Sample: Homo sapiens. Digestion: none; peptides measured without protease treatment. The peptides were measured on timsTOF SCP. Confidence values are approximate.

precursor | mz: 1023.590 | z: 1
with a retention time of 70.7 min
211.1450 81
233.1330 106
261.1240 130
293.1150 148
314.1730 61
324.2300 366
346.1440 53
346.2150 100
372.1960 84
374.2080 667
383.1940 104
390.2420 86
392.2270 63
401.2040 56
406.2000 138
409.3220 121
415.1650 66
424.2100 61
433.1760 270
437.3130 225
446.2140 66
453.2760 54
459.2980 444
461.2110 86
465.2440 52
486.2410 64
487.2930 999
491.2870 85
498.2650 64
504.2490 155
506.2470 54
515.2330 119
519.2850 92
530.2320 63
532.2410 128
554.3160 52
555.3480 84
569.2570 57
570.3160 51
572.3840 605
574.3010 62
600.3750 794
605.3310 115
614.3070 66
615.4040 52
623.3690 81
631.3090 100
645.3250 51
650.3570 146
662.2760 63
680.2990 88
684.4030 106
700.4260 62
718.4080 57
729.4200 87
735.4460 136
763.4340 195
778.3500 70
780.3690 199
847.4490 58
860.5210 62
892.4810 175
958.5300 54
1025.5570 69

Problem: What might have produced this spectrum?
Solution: YPIILYEI, probability 0.99

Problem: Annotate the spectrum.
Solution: y3 +YEI (424.2100); y7 (860.5210); b2 +YP (261.1240); b3 +I (374.2080); b4 +I (487.2930); b5 +L (600.3750); b6 +Y (763.4340); b7 +E (892.4810); y3-H2O (406.2000); y4-H2O (519.2850); a2 (233.1330); a3 (346.2150); a4 (459.2980); a5 (572.3840); a6 (735.4460); internal PII (324.2300); internal ILY (390.2420); internal PIIL (437.3130); internal PIILYE (729.4200)

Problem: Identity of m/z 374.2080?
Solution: That peak, m/z 374.2080, is b3: the first 3 residues (YPI), charge 1+.

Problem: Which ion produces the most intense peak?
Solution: It is b4 at m/z 487.2930: the first 4 residues (YPII), charge 1+.